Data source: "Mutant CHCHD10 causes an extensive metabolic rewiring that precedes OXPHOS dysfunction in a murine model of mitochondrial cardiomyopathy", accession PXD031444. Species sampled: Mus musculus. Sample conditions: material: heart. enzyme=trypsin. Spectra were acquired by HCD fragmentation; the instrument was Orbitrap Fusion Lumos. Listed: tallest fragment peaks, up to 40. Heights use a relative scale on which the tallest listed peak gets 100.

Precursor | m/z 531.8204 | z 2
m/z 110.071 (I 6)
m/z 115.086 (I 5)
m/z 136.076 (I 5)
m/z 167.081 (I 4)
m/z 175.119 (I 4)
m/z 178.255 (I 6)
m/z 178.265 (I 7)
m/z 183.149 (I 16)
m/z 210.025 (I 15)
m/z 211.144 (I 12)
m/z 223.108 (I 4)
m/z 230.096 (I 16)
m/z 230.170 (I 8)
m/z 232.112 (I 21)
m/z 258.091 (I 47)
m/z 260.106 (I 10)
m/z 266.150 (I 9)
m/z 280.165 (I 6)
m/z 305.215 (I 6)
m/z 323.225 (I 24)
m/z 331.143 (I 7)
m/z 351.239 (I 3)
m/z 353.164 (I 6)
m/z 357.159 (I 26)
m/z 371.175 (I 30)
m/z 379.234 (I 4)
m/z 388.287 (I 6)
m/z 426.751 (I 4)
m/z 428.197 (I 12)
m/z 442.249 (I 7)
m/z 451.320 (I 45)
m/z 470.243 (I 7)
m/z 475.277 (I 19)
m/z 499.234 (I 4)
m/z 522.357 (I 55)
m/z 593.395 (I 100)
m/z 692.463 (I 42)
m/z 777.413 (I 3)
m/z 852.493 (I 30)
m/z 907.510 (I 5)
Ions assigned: 451.320 y(1), 522.357 y(2), 593.395 y(3), 692.463 y(4), 852.493 y(5), 426.751 y(5)++, 475.277 y(6)++, 211.144 b(2), 371.175 b(3), 470.243 b(4), 353.164 b(3)-H2O, 183.149 a(2), 442.249 a(4), 230.096 PC(cam)-CO internal, 232.112 C(cam)V-CO internal, 258.091 PC(cam) internal, 260.106 C(cam)V internal, 331.143 C(cam)VA internal, 357.159 PC(cam)V internal, 428.197 PC(cam)VA internal, 499.234 PC(cam)VAA internal, 305.215 whole tag
Likeliest peptide: LPC(cam)VAAK(tmtpro)
Assignment confidence: secure, 99%
PTMs: carbamidomethylation on C3 and a TMTpro tag on K7 | Theoretical neutral mass: 1061.6228 Da | Precursor error: +3.2 ppm | Bond coverage: 6 of 6 | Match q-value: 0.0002 | Residues the ladder does not order: none